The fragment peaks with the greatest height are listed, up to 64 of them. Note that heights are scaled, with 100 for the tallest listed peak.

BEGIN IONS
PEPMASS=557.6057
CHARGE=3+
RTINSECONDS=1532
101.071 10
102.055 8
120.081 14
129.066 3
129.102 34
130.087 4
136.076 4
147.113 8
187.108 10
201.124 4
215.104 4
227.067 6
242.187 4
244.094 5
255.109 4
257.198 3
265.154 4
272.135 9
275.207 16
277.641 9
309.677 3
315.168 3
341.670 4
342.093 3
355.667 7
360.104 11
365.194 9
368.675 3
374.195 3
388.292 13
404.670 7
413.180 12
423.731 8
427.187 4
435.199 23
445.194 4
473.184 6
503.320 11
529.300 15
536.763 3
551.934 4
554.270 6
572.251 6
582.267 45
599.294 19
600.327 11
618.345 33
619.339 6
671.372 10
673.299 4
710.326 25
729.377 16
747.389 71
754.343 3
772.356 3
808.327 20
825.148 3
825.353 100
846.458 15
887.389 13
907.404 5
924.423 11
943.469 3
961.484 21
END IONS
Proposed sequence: DRYFQDVEDDIKK
Match probability: 0.99
Other candidates: -
Precursor error: +0.3 ppm; Matched intensity: 82%; Backbone bonds with an ion: 11 of 12; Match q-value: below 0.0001; Stretches of unproven order: D1-R2
What each peak is:
m/z 101.07: immonium Q
m/z 102.06: immonium E
m/z 120.08: immonium F
m/z 129.10: y1-H2O
m/z 130.09: y1-NH3
m/z 136.08: immonium Y
m/z 147.11: y1
m/z 187.11: DV-CO internal
m/z 215.10: DV internal
m/z 242.19: IK internal
m/z 244.09: QD internal
m/z 255.11: b2-NH3
m/z 257.20: y2-H2O
m/z 272.14: b2
m/z 275.21: y2
m/z 309.68: y5 2+
m/z 342.09: EDD-H2O internal
m/z 355.67: b5 2+
m/z 360.10: EDD internal
m/z 365.19: y6-H2O 2+
m/z 374.20: y6 2+
m/z 388.29: y3
m/z 404.67: b6-NH3 2+
m/z 413.18: b6 2+
m/z 423.73: y7 2+
m/z 435.20: b3
m/z 503.32: y4
m/z 536.76: y9-NH3 2+
m/z 551.93: precursor-NH3 3+
m/z 554.27: a4
m/z 582.27: b4
m/z 618.35: y5
m/z 710.33: b5
m/z 729.38: y6-H2O
m/z 747.39: y6
m/z 754.34: b12-NH3 2+
m/z 808.33: b6-NH3
m/z 825.35: b6
m/z 846.46: y7
m/z 907.40: b7-NH3
m/z 924.42: b7
m/z 943.47: y8-H2O
m/z 961.48: y8
Likely also present: GYHDVTVDIAAPVEGK, charge 3, m/z 557.62; its peaks: y5 529.30, b5 572.25, y7 671.37, b6 673.30, b8 887.39

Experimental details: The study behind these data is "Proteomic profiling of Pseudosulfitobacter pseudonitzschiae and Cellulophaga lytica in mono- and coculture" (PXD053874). The study's record names Cellulophaga lytica and Pseudosulfitobacter pseudonitzschiae. Recorded for this sample: material: cells from agar colonies; medium: RMAR agar (1.2% agar). Digestion was done with trypsin. Precursors were fragmented using HCD; instrument: Orbitrap Exploris 480.